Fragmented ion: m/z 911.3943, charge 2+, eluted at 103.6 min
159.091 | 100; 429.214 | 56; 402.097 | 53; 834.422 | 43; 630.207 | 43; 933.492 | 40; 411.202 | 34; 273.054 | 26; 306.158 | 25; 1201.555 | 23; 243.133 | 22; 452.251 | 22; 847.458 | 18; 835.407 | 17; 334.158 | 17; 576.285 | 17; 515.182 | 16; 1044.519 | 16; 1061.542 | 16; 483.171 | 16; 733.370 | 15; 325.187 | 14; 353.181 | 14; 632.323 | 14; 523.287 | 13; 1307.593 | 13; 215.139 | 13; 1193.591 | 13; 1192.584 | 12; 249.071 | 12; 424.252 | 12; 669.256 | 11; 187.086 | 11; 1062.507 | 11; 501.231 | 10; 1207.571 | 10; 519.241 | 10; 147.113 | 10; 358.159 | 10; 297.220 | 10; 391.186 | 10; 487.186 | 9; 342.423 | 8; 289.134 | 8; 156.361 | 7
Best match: C[Pyro-carbamidomethyl]EELDMQVTTLQDEK
Match confidence: 0.75
Not ruled out: none
Assignments: 402.097 is b3, 834.422 is y7, 630.207 is b5, 933.492 is y8, 273.054 is b2, 515.182 is b4, 1044.519 is y9-NH3, 1061.542 is y9, 733.370 is y6, 632.323 is y5, 1307.593 is y11, 1193.591 is y10 M+1, 1192.584 is y10, 501.231 is y4-H2O, 519.241 is y4, 147.113 is y1, 358.159 is ELD internal, 391.186 is y3, 487.186 is a4

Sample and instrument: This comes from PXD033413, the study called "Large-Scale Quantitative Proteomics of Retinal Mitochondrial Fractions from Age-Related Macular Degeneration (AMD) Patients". The sample under study is from Homo sapiens. Experimental condition: material: retinal pigment epithelium, organelle-enriched fraction; clinical group: early AMD (Minnesota Grading System stage 2). The sample was digested using trypsin. Measured on Orbitrap Fusion Lumos.